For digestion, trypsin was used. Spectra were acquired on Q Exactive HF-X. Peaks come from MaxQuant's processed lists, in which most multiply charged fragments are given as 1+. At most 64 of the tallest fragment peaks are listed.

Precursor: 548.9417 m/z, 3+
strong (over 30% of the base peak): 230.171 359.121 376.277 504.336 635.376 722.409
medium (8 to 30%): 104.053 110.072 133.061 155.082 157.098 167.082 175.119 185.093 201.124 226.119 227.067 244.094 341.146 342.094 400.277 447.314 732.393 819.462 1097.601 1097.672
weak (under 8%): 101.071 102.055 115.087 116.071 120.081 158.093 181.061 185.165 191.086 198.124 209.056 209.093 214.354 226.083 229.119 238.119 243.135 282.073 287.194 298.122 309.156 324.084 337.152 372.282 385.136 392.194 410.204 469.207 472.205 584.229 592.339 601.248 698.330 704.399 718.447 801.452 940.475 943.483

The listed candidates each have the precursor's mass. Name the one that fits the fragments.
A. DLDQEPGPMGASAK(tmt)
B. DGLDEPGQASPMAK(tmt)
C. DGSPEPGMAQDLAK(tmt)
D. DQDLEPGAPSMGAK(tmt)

Candidate D, DQDLEPGAPSMGAK(tmt).

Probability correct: 99%
Ions assigned:
504.34  y3
376.28  y1
359.12  b3
722.41  y5
230.17  tag ion
635.38  y4
819.46  y6
244.09  b2
447.31  y2
155.08  PG internal
185.09  PS internal
226.12  PGA internal
157.10  PS-CO internal
104.05  immonium M
167.08  PS-H2O internal
342.09  b3-NH3
201.12  DL-CO internal
227.07  b2-NH3
229.12  DL internal
472.21  b4
704.40  y5-H2O
410.20  PGAPS internal
226.08  b2-H2O
601.25  b5
801.45  y6-H2O
101.07  immonium Q
102.06  immonium E
243.14  LE internal